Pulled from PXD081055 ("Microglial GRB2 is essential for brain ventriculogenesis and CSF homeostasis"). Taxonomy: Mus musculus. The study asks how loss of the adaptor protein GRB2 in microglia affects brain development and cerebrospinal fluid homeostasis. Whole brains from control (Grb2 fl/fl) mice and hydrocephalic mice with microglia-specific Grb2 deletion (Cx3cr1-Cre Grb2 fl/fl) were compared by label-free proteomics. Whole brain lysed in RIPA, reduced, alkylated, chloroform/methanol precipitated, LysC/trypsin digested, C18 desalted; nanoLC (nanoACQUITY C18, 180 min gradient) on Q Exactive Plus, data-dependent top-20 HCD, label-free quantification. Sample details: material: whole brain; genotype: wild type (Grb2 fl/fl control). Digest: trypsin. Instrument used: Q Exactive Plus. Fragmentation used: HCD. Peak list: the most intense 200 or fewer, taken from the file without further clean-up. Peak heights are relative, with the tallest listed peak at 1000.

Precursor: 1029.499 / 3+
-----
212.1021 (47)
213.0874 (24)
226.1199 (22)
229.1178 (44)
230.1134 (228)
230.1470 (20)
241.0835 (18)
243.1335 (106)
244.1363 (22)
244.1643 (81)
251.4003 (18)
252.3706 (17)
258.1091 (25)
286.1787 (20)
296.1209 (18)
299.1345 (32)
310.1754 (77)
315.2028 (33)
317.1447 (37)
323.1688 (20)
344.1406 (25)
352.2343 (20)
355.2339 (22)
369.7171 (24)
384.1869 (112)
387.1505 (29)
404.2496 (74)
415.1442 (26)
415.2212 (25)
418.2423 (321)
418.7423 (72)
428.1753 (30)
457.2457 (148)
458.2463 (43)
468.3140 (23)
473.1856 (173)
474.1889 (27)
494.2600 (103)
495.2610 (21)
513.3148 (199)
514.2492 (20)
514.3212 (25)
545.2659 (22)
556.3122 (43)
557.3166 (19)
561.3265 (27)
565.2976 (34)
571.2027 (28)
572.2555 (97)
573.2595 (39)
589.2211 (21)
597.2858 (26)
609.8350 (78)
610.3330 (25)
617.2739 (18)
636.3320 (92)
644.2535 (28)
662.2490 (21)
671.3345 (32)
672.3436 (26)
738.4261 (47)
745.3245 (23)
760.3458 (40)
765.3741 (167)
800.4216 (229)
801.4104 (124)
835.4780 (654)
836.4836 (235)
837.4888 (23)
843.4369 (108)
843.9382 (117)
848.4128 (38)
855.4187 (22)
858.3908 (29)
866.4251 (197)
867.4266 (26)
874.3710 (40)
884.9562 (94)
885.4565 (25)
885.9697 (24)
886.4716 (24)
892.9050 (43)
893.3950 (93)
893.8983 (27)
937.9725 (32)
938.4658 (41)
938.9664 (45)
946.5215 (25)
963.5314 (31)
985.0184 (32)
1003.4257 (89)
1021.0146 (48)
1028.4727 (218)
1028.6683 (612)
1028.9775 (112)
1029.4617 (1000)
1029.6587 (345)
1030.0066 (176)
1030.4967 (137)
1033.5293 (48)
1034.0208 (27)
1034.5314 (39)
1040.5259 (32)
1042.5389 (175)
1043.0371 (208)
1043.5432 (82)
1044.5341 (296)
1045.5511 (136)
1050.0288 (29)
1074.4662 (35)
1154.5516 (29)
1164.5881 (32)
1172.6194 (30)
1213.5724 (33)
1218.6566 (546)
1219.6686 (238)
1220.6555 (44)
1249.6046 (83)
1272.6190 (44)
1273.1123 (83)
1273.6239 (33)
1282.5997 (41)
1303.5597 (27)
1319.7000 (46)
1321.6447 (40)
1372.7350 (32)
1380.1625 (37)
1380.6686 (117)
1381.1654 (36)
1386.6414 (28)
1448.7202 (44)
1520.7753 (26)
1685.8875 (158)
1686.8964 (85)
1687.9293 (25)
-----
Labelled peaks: 513.3148 y4; 738.4261 y6 +PQ; 369.7171 y6 2+; 835.4780 y7 +P; 418.2423 y7 2+; 963.5314 y8 +Q; 1218.6566 y11 +PSA; 609.8350 y11 2+; 1319.7000 y12 +T; 1448.7202 y13 +E; 1042.5389 y20 2+; 286.1787 b3 +SVV; 415.2212 b4 +E; 617.2739 b6 +SD; 745.3245 b7 +Q; 874.3710 b8 +E; 1003.4257 b9 +E; 946.5215 y8-NH3; 985.0184 y19-H2O 2+; 1033.5293 y20-H2O 2+; 323.1688 int. QPP; 384.1869 int. PSAQ; 387.1505 int. QEE; 494.2600 int. PPGLE; 565.2976 int. PPGLEA; 418.7423 y7 2+ M+1; 495.2610 int. PPGLE M+1; 514.3212 y4 M+1; 610.3330 y11 2+ M+1; 836.4836 y7 M+1; 837.4888 y7 M+2; 1043.0371 y20 2+ M+1; 1043.5432 y20 2+ M+2; 1219.6686 y11 M+1
Hits:
1. SVVESDQEEPPGLEAAETPSAQPPQPLQR, 90%
Mods: none; Monoisotopic mass: 3085.4840 Da; Bond coverage: 13 of 28; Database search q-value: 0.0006; Protein: Serine/threonine-protein kinase WNK2 (Wnk2, Q3UH66); Protein positions: 45-73; Order not fixed by the main ion series: S1-V3, S5-D6, P10-A16, P19-A21, P24-Q25, P26-R29